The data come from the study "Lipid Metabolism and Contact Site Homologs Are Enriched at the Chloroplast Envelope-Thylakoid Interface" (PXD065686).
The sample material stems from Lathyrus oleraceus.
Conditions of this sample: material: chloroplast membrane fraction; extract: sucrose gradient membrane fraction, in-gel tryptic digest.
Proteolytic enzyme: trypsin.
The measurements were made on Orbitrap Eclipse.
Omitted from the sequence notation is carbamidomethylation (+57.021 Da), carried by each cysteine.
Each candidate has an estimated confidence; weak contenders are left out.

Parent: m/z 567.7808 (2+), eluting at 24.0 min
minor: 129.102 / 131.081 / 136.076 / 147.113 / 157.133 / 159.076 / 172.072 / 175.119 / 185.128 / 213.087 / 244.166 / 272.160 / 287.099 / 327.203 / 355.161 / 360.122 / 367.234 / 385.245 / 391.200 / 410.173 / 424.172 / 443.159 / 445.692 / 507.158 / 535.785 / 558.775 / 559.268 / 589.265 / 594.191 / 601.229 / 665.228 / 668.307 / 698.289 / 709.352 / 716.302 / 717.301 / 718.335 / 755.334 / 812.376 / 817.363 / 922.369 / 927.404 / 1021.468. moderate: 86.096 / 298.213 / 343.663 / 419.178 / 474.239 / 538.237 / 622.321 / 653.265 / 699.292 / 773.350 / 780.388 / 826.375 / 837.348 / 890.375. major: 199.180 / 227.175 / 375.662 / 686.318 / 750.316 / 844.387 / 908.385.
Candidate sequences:
- LIASPDM[Oxidation]M[Oxidation]PK | 99%
Modifications: oxidation on M7 and oxidation on M8
Chemical formula: C48H83N11O16S2
Mass error: +0.9 ppm
Matched intensity: 86%
Observed mass: 1133.547 Da
Fragment ions: 147.113 (y1) | 244.166 (y2) | 391.200 (y3) | 538.237 (y4) | 653.265 (y5) | 750.316 (y6) | 375.662 (y6²⁺) | 837.348 (y7) | 419.178 (y7²⁺) | 908.385 (y8) | 1021.468 (y9) | 227.175 (b2) | 298.213 (b3) | 385.245 (b4) | 129.102 (y1-H2O) | 327.203 (y3-CH4SO) | 474.239 (y4-CH4SO) | 589.265 (y5-CH4SO) | 686.318 (y6-CH4SO) | 343.663 (y6-CH4SO²⁺) | 773.350 (y7-CH4SO) | 410.173 (y7-H2O²⁺) | 844.387 (y8-CH4SO) | 890.375 (y8-H2O) | 445.692 (y8-H2O²⁺) | 367.234 (b4-H2O) | 199.180 (a2) | 535.785 (p-CH4SO²⁺) | 558.775 (p-H2O²⁺) | 559.268 (p-NH3²⁺) | 131.081 (int. AS-CO) | 157.133 (int. IA-CO) | 159.076 (int. AS) | 185.128 (int. IA) | 213.087 (int. PD) | 272.160 (int. IAS) | 360.122 (int. PDM[Oxidation]) | 507.158 (int. PDM[Oxidation]M[Oxidation]) | 86.096 (immonium L/I)